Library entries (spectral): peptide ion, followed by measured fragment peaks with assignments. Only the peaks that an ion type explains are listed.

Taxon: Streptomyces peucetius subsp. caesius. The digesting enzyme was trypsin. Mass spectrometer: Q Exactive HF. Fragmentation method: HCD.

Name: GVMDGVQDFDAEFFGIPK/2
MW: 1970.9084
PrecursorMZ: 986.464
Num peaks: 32
147.113 14 y1
157.097 16 b2
183.149 21 int IP-CO
211.144 25 int IP
226.155 15 y2-H2O
244.092 8 int QD
244.166 100 y2
247.075 22 int MD
272.124 13 int DGV
285.157 5 int GVQ
295.142 5 int FF
304.096 23 int MDG
348.155 5 int AEF
352.165 7 int FFG
357.249 6 y3
375.171 16 a4
385.151 5 b4-H2O
403.165 12 b4
414.272 17 y4
432.189 6 a5
442.175 5 b5-H2O
460.185 8 b5
541.244 5 b6-H2O
559.253 6 b6
561.341 14 y5
708.410 10 y6
908.484 9 y8
1023.500 9 y9
1170.572 15 y10
1285.615 16 y11
1396.634 12 y12-NH3
1413.669 16 y12
Confidence in the match: near certain